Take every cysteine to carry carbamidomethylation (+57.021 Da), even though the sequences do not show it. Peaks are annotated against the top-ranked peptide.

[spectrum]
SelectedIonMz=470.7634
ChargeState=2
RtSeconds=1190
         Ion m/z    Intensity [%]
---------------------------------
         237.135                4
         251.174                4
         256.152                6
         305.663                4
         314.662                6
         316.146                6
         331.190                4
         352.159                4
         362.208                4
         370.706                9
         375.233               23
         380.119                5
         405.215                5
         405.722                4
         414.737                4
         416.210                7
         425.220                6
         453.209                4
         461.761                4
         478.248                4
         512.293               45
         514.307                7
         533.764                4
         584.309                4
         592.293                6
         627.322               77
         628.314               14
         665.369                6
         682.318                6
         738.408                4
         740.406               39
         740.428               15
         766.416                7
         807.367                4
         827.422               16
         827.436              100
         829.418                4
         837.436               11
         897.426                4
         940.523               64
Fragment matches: HV internal (237.135), DHV internal (352.159), y6++ (370.706), y3 (375.233), y7-H2O++ (405.215), SLDH internal (453.209), precursor-H2O++ (461.761), y4 (512.293), y5 (627.322), b6 (665.369), y6 (740.406), b7 (766.416), y7 (827.436), precursor (940.523)
Call: LSLDHVTR (confidence 99%)
Chemical formula: C40H69N13O13 | Monoisotopic mass: 939.5138 Da | Precursor mass error: -1.6 ppm | Intensity explained: 71% | Bonds covered: 7 of 7 | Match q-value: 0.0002 | Protein's organism: Caulobacter vibrioides | Residues whose order the peaks leave open: none

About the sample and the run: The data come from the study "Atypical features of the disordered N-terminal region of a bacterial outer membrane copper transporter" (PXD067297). Organism(s): Caulobacter vibrioides NA1000. The sample: strain: NA1000; medium: PYE. Enzyme used for proteolysis: trypsin. Run on timsTOF Pro.